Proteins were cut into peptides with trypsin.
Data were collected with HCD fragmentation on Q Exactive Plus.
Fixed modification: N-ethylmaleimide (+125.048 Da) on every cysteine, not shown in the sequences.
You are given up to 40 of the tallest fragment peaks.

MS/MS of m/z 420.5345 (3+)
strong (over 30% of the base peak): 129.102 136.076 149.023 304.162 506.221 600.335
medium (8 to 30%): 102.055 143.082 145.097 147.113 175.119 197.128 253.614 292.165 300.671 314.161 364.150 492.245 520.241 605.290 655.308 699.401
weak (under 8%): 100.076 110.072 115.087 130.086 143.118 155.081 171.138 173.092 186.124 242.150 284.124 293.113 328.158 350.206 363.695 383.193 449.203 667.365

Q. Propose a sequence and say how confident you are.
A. YKYEAVSDER (99%)

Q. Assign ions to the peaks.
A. 175.119 y1 | 304.162 y2 | 506.221 y4 | 253.614 y4++ | 605.290 y5 | 292.165 b2 | 655.308 b5 | 328.158 b5++ | 284.124 b4-NH3++ | 293.113 int YE | 364.150 int YEA | 492.245 int KYEA | 102.055 imm. E | 136.076 imm. Y

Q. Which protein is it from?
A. Alanine--tRNA ligase, cytoplasmic (AlaRS, Q9VLM8), residues 486 to 495; it is shared, with other genes numbering 1.